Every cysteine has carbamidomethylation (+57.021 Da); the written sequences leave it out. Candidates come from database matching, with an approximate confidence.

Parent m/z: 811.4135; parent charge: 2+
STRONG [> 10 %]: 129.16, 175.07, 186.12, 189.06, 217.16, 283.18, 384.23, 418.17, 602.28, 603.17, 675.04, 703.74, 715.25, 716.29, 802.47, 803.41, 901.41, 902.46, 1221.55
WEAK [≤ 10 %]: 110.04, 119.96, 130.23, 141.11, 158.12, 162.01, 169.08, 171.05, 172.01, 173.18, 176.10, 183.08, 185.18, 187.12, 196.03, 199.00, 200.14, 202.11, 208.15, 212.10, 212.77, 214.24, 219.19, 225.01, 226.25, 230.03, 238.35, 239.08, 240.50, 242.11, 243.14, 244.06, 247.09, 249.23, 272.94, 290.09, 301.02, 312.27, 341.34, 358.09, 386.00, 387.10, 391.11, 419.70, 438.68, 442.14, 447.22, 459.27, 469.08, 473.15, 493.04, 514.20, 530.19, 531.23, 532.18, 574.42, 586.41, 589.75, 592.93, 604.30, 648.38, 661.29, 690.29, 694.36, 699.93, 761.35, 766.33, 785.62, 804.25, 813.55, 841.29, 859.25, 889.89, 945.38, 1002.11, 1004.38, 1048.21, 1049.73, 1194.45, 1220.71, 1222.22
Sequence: TDGKGDFVSLALQDR
Chance of being right: 99%
PTMs: none | Monoisotopic mass: 1620.8107 Da | Explained intensity: 27% | Backbone bonds with an ion: 12 of 14 | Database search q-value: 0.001 | Neutral mass: 1620.812 Da | Residues the ladder does not order: T1-D2, V8-S9
Matched peaks: Imm-F = 119.96, y(1)-NH3 = 158.12, y(1) = 175.07, a(2) = 189.06, b(2)-H2O = 199.00, b(2) = 217.16, y(2)-NH3 = 272.94, y(2) = 290.09, b(4)-H2O = 384.23, y(3) = 418.17, b(5)-NH3 = 442.14, b(5) = 459.27, y(4)-NH3 = 514.20, y(4) = 531.23, b(6) = 574.42, y(5) = 602.28, y(5) isotope = 603.17, y(12)^2+ = 675.04, y(13)^2+ = 703.74, y(6) = 715.25, y(8) = 901.41, y(11) = 1220.71

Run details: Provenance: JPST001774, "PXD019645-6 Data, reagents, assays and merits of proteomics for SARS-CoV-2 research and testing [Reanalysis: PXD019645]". Proteolytic enzyme: trypsin. Source instrument: Orbitrap Fusion Lumos. Fragment m/z values are accurate only to about 0.5.